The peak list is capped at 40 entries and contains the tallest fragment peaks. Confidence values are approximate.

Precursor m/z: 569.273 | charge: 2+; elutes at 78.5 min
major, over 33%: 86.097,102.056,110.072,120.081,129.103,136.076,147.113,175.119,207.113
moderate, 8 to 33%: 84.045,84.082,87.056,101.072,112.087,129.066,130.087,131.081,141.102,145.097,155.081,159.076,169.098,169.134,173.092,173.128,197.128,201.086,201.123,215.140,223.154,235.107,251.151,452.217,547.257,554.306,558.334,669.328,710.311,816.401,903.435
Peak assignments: y1 at 175.119 | y4 at 554.306 | y5 at 669.328 | y6 at 816.401 | y7 at 903.435 | y7 2+ at 452.217 | b2 at 235.107 | a2 at 207.113 | int. HL-CO at 223.154 | int. HL at 251.151 | imm E-H2O at 84.045 | imm L/I at 86.097 | imm E at 102.056 | imm H at 110.072 | imm R-NH3 at 112.087 | imm F at 120.081
Interpretation: SFSFDHLER
Reliability: confident
Also possible: none found
PTMs: none
Theoretical neutral mass: 1136.5251 Da
Matched intensity: 54%
Bond coverage: 5 of 8
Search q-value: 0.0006
Taxon: Caenorhabditis elegans
Observed mass: 1136.531 Da
Order not shown by the fragments: S1-F2, H6-E8

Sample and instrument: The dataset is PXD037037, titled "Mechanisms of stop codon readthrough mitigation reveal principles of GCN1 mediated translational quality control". Species in the dataset: Caenorhabditis elegans and Homo sapiens. Digested with trypsin. Measured on Q Exactive HF (HCD).